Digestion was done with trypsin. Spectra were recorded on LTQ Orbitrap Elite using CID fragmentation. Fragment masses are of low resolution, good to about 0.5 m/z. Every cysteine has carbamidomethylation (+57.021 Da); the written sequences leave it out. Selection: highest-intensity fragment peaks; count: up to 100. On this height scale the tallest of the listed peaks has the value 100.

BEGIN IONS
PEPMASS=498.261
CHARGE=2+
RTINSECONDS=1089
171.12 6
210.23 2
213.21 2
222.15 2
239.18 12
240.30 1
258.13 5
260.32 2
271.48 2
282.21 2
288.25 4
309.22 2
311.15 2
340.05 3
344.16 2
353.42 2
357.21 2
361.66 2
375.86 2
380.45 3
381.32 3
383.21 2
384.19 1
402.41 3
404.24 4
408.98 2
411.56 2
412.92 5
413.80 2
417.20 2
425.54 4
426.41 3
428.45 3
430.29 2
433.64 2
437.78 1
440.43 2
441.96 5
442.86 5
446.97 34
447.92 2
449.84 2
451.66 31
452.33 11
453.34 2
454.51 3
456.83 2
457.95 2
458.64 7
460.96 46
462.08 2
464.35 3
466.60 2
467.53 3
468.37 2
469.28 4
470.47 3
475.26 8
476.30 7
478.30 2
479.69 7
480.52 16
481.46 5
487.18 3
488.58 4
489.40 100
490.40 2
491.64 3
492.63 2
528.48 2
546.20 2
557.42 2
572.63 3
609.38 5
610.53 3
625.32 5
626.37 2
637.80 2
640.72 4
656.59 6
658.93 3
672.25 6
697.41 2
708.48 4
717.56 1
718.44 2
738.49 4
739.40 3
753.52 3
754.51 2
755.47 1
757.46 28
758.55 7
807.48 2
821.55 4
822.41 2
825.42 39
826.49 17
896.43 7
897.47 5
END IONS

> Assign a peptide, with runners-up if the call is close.
VASLRETYG - 99%

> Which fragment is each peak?
171.12 = b2; 239.18 = y2; 258.13 = b3; 460.96 = b8^2; 469.28 = y4; 489.40 = precursor-18^2; 625.32 = y5; 626.37 = y5 isotope; 738.49 = y6; 757.46 = b7; 758.55 = b7 isotope; 825.42 = y7; 826.49 = y7 isotope; 896.43 = y8; 897.47 = y8 isotope

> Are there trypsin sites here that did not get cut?
1; cleavage was missed after R5.

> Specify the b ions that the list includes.
b2, b3, b7 and b8.